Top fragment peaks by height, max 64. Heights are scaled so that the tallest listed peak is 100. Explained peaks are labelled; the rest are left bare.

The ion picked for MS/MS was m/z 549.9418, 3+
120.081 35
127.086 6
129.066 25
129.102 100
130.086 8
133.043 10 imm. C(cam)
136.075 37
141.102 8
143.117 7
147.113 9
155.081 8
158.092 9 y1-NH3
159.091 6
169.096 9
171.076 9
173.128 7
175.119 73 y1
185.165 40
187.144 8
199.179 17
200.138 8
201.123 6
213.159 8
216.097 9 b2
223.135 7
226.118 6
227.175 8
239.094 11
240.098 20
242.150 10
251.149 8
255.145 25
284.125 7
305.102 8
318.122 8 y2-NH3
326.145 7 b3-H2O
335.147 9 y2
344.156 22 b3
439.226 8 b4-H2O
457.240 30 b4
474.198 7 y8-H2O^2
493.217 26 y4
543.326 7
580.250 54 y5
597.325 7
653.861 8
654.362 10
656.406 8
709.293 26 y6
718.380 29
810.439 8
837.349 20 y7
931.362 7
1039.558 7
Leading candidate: NTQLLLQQESGTC[Carbamidomethyl]R
Confidence: secure, 99%
PTMs: carbamidomethylation on C13
Molecular formula: C66H114N22O25S
Precursor error: -0.6 ppm
Explained intensity: 36%
Protein: Methylmalonyl-CoA mutase (HYPDE_36393, N0BFS3)
Position in protein: 380-393
Residues the ladder does not order: N1-T2, L5-Q7, G11-T12

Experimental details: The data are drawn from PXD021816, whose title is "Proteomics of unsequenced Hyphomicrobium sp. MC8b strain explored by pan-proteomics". Sample source (organism): Hyphomicrobium sp. MC8b. Conditions of this sample: strain: MC8b; material: cells; medium: mineral minimal medium; time: exponential phase; genome: PRJEB40967. Cleaved with trypsin. These spectra were measured on Q Exactive HF.